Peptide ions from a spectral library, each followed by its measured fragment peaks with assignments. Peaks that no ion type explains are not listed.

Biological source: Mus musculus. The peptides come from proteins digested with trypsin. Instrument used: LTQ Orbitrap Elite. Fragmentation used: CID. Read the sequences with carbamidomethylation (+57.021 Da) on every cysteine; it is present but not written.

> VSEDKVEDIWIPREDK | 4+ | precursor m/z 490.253
- m/z 159.113 (3) a2
- m/z 187.108 (6) b2
- m/z 262.139 (3) y2
- m/z 298.140 (1) b3-18
- m/z 394.194 (2) b7(2+)
- m/z 451.708 (2) b8(2+)
- m/z 467.244 (1) y11(3+)
- m/z 472.254 (5) y7(2+)
- m/z 508.250 (1) b9(2+)
- m/z 528.798 (6) y8(2+)
- m/z 548.288 (8) y13(3+)
- m/z 566.292 (1) b14(3+)
- m/z 591.302 (54) y14(3+)
- m/z 601.290 (1) b10(2+)
- m/z 620.313 (100) y15(3+)
- m/z 644.337 (3) y5
- m/z 650.830 (3) y10(2+)
- m/z 700.361 (2) y11(2+)
- m/z 902.411 (1) b8
Confidence: very strong